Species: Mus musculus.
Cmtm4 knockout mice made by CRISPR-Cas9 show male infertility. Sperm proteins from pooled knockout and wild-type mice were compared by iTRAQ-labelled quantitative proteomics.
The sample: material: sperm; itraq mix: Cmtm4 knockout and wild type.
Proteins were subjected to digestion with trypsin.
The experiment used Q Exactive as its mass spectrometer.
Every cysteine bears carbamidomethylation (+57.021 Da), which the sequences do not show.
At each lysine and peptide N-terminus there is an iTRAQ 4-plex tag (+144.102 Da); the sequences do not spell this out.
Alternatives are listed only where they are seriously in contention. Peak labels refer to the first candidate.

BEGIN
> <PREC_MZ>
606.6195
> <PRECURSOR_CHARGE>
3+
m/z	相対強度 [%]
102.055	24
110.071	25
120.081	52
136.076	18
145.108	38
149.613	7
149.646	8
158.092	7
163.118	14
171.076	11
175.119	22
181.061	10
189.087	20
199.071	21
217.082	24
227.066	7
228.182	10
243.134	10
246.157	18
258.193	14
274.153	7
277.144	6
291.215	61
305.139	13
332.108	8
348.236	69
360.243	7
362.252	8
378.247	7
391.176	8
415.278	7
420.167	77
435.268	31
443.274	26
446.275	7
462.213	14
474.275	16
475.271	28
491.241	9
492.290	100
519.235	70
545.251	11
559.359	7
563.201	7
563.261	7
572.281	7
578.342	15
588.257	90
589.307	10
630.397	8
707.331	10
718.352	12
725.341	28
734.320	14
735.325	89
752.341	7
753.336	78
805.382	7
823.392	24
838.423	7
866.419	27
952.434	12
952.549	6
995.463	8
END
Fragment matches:
- 291.22: y1 +K
- 348.24: y2 +G
- 435.27: y3 +S
- 492.29: y4 +G
- 823.39: y7 +SED
- 952.43: y8 +E
- 305.14: b1 +C
- 420.17: b2 +D
- 519.24: b3 +V
- 753.34: b5 +SF
- 866.42: b6 +L
- 995.46: b7 +E
- 474.28: y4-H2O
- 589.31: y5-H2O
- 718.35: y6-H2O
- 805.38: y7-H2O
- 588.26: b4-H2O
- 735.33: b5-H2O
- 277.14: a1
- 491.24: a3
- 725.34: a5
- 838.42: a6
- 189.09: internal ES-CO
- 199.07: internal ES-H2O
- 217.08: internal ES
- 243.13: internal LE
- 332.11: internal SED
- 102.06: imm(E)
- 120.08: imm(F)
- 145.11: whole tag
Assignment: CDVSFLESEDGSGK 99%
Modifications: only the fixed ones
Elemental formula: C70[13C]6H120N18[15N]2O29S
Calculated monoisotopic mass: 1816.8393 Da
Error: -1.4 ppm
Bond coverage: 10 of 13
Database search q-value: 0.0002
Protein match: Hexokinase-2 (Hk2, O08528)
Location: 886-899
Taxon: Mus musculus
Residues whose order the peaks leave open: S4-F5, S8-D10